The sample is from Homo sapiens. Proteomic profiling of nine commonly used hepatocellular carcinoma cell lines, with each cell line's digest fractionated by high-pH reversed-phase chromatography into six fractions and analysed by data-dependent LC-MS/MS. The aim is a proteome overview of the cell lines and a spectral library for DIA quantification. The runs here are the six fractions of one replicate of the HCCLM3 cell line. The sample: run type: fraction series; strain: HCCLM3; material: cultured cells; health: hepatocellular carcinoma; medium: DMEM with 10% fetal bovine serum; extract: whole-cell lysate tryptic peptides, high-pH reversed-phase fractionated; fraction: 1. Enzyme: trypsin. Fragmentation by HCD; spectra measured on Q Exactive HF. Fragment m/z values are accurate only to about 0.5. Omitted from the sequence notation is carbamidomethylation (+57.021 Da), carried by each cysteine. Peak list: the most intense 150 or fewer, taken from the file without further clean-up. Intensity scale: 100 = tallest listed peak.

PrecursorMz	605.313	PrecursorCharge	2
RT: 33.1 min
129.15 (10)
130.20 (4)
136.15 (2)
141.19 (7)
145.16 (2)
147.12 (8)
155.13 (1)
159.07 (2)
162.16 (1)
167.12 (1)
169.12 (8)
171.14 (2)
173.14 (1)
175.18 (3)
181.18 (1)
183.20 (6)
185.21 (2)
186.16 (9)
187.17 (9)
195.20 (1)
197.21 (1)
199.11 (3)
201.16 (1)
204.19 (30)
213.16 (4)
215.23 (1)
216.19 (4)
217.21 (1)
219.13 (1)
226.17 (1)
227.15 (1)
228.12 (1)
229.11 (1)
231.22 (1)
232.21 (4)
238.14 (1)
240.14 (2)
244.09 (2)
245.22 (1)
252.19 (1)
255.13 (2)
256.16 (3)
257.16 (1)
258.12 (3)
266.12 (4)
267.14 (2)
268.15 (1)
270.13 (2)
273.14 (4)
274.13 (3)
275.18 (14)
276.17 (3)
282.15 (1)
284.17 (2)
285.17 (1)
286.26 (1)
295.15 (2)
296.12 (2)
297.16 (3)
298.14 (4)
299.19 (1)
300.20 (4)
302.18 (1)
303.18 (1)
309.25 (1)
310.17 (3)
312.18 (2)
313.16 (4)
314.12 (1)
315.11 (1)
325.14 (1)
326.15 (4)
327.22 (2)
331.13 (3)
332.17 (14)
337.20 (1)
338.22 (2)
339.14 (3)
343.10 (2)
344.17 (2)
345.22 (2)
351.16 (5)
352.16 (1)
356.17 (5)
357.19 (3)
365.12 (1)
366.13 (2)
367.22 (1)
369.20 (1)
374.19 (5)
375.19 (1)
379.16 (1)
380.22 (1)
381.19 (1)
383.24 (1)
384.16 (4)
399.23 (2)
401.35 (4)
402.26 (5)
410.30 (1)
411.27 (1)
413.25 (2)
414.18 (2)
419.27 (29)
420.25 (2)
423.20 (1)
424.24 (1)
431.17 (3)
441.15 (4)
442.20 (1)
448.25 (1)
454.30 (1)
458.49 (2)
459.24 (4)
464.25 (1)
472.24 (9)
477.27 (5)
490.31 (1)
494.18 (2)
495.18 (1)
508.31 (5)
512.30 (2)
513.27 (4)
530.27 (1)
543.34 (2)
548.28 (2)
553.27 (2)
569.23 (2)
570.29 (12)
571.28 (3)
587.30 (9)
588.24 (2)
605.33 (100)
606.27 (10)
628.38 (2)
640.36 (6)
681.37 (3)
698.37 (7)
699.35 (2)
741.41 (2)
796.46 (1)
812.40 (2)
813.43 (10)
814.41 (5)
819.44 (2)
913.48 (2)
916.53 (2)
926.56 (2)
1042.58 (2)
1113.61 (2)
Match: EGPIDQGPAIGR
Confidence in the match: 0.99
Modified residues: none; Calculated mass: 1208.6149 Da; Explained intensity: 16%; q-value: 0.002; Protein: Alpha-(1,6)-fucosyltransferase (FUT8, Q9BYC5); Protein's organism: Homo sapiens; Termini: one end was not made by the enzyme; Order not fixed by the main ion series: E1-G2, P8-A9
Peak assignments: 159.07 = a2 | 169.12 = b2-H2O | 175.18 = y1 | 187.17 = b2 | 232.21 = y2 | 256.16 = a3 | 266.12 = b3-H2O | 284.17 = b3 | 345.22 = y3 | 369.20 = a4 | 379.16 = b4-H2O | 494.18 = b5-H2O | 513.27 = y5 | 570.29 = y6 | 571.28 = y6 13C | 640.36 = b6 | 681.37 = y7-NH3 | 698.37 = y7 | 699.35 = y7 13C | 813.43 = y8 | 814.41 = y8 13C | 926.56 = y9